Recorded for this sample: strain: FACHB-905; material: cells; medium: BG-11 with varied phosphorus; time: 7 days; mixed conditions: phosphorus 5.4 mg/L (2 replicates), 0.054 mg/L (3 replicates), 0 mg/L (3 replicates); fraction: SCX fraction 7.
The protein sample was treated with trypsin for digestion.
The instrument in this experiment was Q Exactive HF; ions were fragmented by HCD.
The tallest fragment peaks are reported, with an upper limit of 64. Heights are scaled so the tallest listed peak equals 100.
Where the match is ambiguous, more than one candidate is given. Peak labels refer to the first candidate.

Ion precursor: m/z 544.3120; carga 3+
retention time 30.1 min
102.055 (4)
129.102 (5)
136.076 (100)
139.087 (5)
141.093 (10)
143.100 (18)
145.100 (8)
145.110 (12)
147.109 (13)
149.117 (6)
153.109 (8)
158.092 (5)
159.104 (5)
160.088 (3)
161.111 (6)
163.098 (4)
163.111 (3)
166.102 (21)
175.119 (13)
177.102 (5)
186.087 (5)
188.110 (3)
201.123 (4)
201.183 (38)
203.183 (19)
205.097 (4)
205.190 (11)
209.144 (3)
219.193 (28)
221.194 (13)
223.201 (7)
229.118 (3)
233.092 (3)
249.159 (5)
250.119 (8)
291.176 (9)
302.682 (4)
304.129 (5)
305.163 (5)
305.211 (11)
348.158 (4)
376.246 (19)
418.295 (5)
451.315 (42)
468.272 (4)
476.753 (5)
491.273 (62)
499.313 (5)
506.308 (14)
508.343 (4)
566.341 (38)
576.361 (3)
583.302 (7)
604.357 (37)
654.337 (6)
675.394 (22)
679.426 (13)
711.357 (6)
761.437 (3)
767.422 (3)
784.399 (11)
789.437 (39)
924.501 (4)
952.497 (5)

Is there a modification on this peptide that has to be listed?
Yes: an iTRAQ 8-plex tag on the N-terminus and an iTRAQ 8-plex tag on K9.

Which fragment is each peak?
y1 +K(itraq8) 451.315
y2 +D 566.341
y3 +I 679.426
b1 +(itraq8)-A 376.246
b2 +D 491.273
b3 +L 604.357
b4 +A 675.394
b5 +N 789.437
b6 +Y 952.497
a3 576.361
a5 761.437
a6 924.501
internal AN-CO 158.092
internal AN 186.087
internal DL-CO 201.123
internal DL 229.118
imm. Y 136.076
intact tag 305.211

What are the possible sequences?
1. (itraq8)-ADLANYIDK(itraq8): firm, 99%